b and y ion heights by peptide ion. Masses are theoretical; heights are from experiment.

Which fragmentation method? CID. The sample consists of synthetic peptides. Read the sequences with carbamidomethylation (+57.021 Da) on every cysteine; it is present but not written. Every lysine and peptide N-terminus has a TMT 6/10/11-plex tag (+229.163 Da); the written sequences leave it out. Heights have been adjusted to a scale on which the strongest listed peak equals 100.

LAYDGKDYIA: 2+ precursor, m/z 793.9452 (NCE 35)
343.254, 7% b(1)
414.291, 7% b(2)
553.834, 3% b(6) 2+
577.355, 5% b(3)
611.348, 100% b(7) 2+
622.822, 1% y(9) 2+
692.382, 68% b(4)
749.403, 56% b(5)
895.509, 38% y(6)
1010.536, 5% y(7)
1173.599, 6% y(8)
1244.636, 8% y(9)

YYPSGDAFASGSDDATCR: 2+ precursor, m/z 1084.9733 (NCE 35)
393.234, 20% b(1)
507.234, 42% y(4)
520.209, 1% y(10) 2+
556.297, 36% b(2)
593.743, 2% y(11) 2+
622.261, 36% y(5)
653.350, 1% b(3)
715.286, 2% y(14) 2+
737.288, 3% y(6)
740.382, 8% b(4)
758.802, 2% y(15) 2+
797.403, 4% b(5)
807.328, 2% y(16) 2+
824.320, 5% y(7)
881.342, 7% y(8)
888.860, 10% y(17) 2+
912.430, 100% b(6)
968.374, 21% y(9)
983.467, 9% b(7)
1039.411, 20% y(10)
1130.536, 19% b(8)
1186.479, 13% y(11)
1201.573, 18% b(9)
1257.516, 91% y(12)
1288.605, 7% b(10)
1345.626, 2% b(11)
1372.543, 2% y(13)
1429.565, 6% y(14)
1432.658, 4% b(12)
1516.597, 5% y(15)
1547.685, 39% b(13)
1613.650, 67% y(16)
1662.712, 37% b(14)
1733.749, 3% b(15)
1776.713, 18% y(17)
1834.797, 2% b(16)
1994.828, 6% b(17)

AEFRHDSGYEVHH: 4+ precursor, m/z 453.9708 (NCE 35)
156.077, 16% y(1)
196.606, 3% y(3) 2+
247.782, 15% y(6) 3+
261.127, 2% y(4) 2+
290.831, 1% b(5) 3+
293.136, 5% y(2)
329.173, 18% b(6) 3+
342.659, 15% y(5) 2+
358.184, 25% b(7) 3+
367.213, 5% b(4) 2+
371.169, 17% y(6) 2+
377.191, 22% b(8) 3+
392.204, 27% y(3)
414.685, 7% y(7) 2+
430.250, 37% b(2)
431.546, 20% b(9) 3+
435.743, 16% b(5) 2+
461.878, 35% y(11) 3+
472.199, 2% y(8) 2+
474.560, 41% b(10) 3+
493.256, 30% b(6) 2+
504.892, 50% y(12) 3+
507.583, 5% b(11) 3+
521.247, 35% y(4)
536.772, 15% b(7) 2+
540.728, 1% y(9) 2+
553.269, 38% b(12) 3+
565.283, 100% b(8) 2+
646.815, 49% b(9) 2+
684.310, 7% y(5)
711.336, 18% b(10) 2+
741.331, 8% y(6)
760.870, 32% b(11) 2+
828.363, 2% y(7)
829.400, 1% b(12) 2+

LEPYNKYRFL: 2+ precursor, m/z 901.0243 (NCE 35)
343.254, 61% b(1)
435.271, 3% y(3)
472.297, 59% b(2)
535.321, 1% y(6) 2+
569.350, 4% b(3)
598.335, 33% y(4)
602.361, 4% b(6) 2+
665.379, 75% y(8) 2+
683.892, 4% b(7) 2+
729.901, 13% y(9) 2+
732.413, 9% b(4)
761.943, 46% b(8) 2+
835.477, 37% b(9) 2+
846.456, 8% b(5)
955.593, 7% y(5)
1069.636, 9% y(6)
1203.714, 4% b(6)
1232.699, 3% y(7)
1329.752, 100% y(8)
1366.777, 3% b(7)
1458.794, 24% y(9)